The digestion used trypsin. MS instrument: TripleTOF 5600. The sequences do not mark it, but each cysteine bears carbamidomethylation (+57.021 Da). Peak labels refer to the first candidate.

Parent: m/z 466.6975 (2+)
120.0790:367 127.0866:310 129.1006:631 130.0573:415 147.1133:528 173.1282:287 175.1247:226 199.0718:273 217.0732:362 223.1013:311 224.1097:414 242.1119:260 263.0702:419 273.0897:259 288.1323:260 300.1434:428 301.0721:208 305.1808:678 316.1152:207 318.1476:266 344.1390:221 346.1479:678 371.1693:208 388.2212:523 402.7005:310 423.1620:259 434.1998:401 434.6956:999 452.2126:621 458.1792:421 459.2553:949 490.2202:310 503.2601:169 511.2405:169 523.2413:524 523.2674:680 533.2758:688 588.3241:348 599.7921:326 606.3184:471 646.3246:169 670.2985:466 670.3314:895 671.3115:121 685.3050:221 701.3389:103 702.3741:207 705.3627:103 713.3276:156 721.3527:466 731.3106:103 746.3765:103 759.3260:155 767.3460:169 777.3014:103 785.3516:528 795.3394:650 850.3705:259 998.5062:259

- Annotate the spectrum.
  120.0790 is F immonium; 147.1133 is y1; 199.0718 is b2-CH4SO; 263.0702 is b2; 305.1808 is y3; 388.2212 is y4-CH4SO; 434.1998 is y4-H2O; 434.6956 is prec-CH4SO^2+; 452.2126 is y4; 458.1792 is prec-NH3^2+; 459.2553 is y5-CH4SO; 670.3314 is y6; 721.3527 is y7-CH4SO; 767.3460 is y7-H2O; 785.3516 is y7

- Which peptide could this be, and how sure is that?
  M[Oxidation]DFAM[Oxidation]SAK [very strong, 99%]

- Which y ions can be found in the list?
  y1, y3, y4, y6 and y7.

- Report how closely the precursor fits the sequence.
  Compared with the calculated m/z (466.6962), the error amounts to +2.7 ppm.